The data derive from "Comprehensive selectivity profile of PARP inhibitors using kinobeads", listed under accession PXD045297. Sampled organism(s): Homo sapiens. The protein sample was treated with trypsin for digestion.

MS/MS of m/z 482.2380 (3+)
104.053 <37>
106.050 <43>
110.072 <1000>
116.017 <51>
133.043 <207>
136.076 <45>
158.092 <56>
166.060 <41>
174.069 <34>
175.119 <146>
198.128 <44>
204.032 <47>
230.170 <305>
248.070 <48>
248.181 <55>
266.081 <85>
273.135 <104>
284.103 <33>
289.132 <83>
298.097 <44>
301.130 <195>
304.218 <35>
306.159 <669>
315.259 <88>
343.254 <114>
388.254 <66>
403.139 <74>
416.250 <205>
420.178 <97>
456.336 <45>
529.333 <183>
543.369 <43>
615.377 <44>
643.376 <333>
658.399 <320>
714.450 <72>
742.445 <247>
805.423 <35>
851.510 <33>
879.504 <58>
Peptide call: [TMT6plex]-WLNVHYHC[Carbamidomethyl]S
Assignment confidence: firm, 99%
PTMs: a TMT 6/10/11-plex tag on the N-terminus and carbamidomethylation on C8
Molecular formula: C63[13C]4H94N17[15N]O16S
Calculated mass: 1443.6920 Da
Intensity explained: 62%
Backbone bonds with an ion: 8 of 8
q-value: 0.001
Protein's organism: Homo sapiens
Residues the ladder does not order: none
Matched peaks:
104.053 <37> [unknown]
106.050 <43> [y1]
110.072 <1000> [imm H]
116.017 <51> [unknown]
133.043 <207> [imm C(cam)]
136.076 <45> [imm Y]
158.092 <56> [unknown]
166.060 <41> [unknown]
174.069 <34> [unknown]
175.119 <146> [unknown]
198.128 <44> [unknown]
204.032 <47> [unknown]
230.170 <305> [intact tag]
248.070 <48> [y2-18]
248.181 <55> [unknown]
266.081 <85> [y2]
273.135 <104> [internal-HY-28]
284.103 <33> [unknown]
289.132 <83> [unknown]
298.097 <44> [internal-HC[Carbamidomethyl]]
301.130 <195> [internal-HY]
304.218 <35> [unknown]
306.159 <669> [unknown]
315.259 <88> [unknown]
343.254 <114> [unknown]
388.254 <66> [a1]
403.139 <74> [y3]
416.250 <205> [b1]
420.178 <97> [unknown]
456.336 <45> [unknown]
529.333 <183> [b2]
543.369 <43> [unknown]
615.377 <44> [a3]
643.376 <333> [b3]
658.399 <320> [unknown]
714.450 <72> [a4]
742.445 <247> [b4]
805.423 <35> [unknown]
851.510 <33> [a5]
879.504 <58> [b5]